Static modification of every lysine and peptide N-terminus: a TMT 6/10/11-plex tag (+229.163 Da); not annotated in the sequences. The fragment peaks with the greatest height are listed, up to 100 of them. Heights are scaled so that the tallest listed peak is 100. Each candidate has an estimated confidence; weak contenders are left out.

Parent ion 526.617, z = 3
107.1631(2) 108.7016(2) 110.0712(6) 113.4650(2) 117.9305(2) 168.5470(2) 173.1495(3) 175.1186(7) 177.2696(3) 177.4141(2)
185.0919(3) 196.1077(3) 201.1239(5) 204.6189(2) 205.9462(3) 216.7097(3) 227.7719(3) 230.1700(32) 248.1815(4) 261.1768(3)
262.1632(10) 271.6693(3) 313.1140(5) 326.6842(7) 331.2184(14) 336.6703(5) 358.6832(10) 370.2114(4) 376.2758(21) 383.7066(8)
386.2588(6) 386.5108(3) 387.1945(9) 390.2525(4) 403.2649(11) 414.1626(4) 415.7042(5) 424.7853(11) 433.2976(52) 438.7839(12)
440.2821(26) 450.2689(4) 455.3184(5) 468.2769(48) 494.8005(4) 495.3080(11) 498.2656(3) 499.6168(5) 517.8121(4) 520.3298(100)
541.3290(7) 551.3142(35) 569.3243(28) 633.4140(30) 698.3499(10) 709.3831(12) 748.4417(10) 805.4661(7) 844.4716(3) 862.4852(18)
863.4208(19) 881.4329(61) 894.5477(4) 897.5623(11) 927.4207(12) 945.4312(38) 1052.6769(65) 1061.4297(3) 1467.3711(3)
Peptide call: THTM(+15.99)GGDLSGK
Estimated confidence: near certain
Chemical formula: C60[13C]8H114N16[15N]2O22S | Calculated mass: 1576.8285 Da | Bond coverage: 10 of 10 | Source protein: Kinesin-like protein (KIF2C, A0A8C0NI34) | Taxon: Canis lupus | Precursor neutral mass: 1576.829 Da
Peak annotations: [(110.0712, "H immonium"), (201.1239, "LS internal"), (230.1700, "intact tag"), (331.2184, "b1+"), (358.6832, "b4++"), (376.2758, "y1+"), (387.1945, "b5++"), (415.7042, "b6++"), (433.2976, "y2+"), (440.2821, "a2+"), (450.2689, "b2-H2O+"), (468.2769, "b2+"), (520.3298, "y3+"), (541.3290, "a3+"), (551.3142, "b3-H2O+"), (569.3243, "b3+"), (633.4140, "y4+"), (698.3499, "b4-H2O+"), (709.3831, "b5-CH4SO+"), (748.4417, "y5+"), (805.4661, "y6+"), (844.4716, "y7-H2O+"), (862.4852, "y7+"), (881.4329, "b7-CH4SO+"), (927.4207, "b7-H2O+"), (945.4312, "b7+")]

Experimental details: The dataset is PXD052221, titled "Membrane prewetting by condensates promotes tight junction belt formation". The specimen is from Canis lupus familiaris. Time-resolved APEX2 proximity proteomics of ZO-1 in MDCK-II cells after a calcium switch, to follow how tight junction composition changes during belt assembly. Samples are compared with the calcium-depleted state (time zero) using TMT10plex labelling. Recorded for this sample: strain: MDCK-II. Peptides were produced with trypsin as the protease. For these measurements the instrument was Orbitrap Fusion Lumos.